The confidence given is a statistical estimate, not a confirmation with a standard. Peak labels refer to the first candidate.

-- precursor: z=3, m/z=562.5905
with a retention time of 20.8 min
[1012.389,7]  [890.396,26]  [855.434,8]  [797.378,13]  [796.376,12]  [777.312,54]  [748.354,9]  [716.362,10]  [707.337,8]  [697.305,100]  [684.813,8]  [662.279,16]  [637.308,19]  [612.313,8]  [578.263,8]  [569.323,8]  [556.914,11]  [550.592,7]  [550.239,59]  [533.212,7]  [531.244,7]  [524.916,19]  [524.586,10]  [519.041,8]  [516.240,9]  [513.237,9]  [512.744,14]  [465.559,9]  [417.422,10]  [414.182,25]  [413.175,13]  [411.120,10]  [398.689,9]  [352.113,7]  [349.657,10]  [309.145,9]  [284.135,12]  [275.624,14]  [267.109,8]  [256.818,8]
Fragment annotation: y2 +HQ 284.135, y3 +E 413.175, y4 +H 550.239, y4(2+) 275.624, y5 +F 697.305, y6 +V 796.376, y6(2+) 398.689, y8(2+) +DI 512.744, y9(2+) +M 578.263, b5 531.244, b6 +M 662.279, b7 +D 777.312, b8 +I 890.396, b11(2+) +VFH 637.308, y2-NH3 267.109, y4-NH3 533.212, y12-H2O(2+) 748.354, b5-H2O 513.237, parent-NH3(3+) 556.914
Sequences that fit:
1. DGTKEMDIVFHEHQ (confidence 99%)
Modifications: none; Calculated mass: 1684.7515 Da; Explained intensity: 66%; Organism: Mus musculus; Neutral mass: 1684.750 Da

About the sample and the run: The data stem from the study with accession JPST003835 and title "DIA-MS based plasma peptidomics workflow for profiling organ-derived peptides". The sample derives from Mus musculus. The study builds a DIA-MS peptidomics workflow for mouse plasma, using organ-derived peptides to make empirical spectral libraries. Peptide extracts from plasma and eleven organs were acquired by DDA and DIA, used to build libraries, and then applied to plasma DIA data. Conditions of this sample: material: plasma; extract: endogenous peptide extract. Note that the peptides were measured with no protease digestion. Instrument of acquisition: timsTOF HT.